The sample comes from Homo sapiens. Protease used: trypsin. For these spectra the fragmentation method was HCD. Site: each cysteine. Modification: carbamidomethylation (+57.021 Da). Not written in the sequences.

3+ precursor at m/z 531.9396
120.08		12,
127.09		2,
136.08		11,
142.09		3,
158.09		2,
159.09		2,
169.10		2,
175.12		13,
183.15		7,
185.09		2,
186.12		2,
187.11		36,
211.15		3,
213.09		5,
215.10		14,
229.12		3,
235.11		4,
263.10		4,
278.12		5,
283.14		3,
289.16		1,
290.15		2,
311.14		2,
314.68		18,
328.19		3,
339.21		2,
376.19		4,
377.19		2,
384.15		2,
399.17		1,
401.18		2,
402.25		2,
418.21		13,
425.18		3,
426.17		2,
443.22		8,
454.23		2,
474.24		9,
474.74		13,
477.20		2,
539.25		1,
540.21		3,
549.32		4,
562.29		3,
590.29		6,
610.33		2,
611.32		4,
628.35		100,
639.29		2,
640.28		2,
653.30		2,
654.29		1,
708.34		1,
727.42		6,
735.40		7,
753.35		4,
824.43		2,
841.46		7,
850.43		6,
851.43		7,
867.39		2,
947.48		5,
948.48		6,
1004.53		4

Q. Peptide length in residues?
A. Residue count: 13.

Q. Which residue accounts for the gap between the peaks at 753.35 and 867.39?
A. The gap equals 114.04 and corresponds to asparagine (N), which has a residue mass of 114.04.

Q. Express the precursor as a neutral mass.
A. Taking the proton mass 1.00728 off the m/z and then multiplying by 3 gives 1592.797 Da.

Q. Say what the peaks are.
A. 120.08: immonium F, 136.08: immonium Y, 158.09: y1-NH3, 175.12: y1, 183.15: internal PI-CO, 187.11: a2, 211.15: internal PI, 215.10: b2, 229.12: internal LD, 235.11: internal DF-CO, 263.10: internal DF, 278.12: internal YN, 283.14: internal FY-CO, 290.15: y2, 311.14: internal FY, 314.68: y5++, 328.19: b3, 339.21: internal PIQ, 376.19: internal LDF, 377.19: internal YNV, 401.18: y3-NH3, 418.21: y3, 425.18: internal FYN, 426.17: internal DFY, 443.22: b4, 454.23: internal PIQD, 539.25: internal LDFY, 540.21: internal DFYN, 590.29: b5, 610.33: y5-H2O, 611.32: y5-NH3, 628.35: y5, 727.42: y6, 753.35: b6, 824.43: y7-NH3, 841.46: y7, 867.39: b7, 1004.53: y8

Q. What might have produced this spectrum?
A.
1. DVLDFYNVPIQDR (confidence 99%)

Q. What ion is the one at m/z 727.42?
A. m/z 727.42 is assigned as y6, that is, the last 6 residues (VPIQDR), charge 1+.

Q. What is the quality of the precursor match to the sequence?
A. Calculation gives m/z 531.9351, hence an error of +8.5 ppm.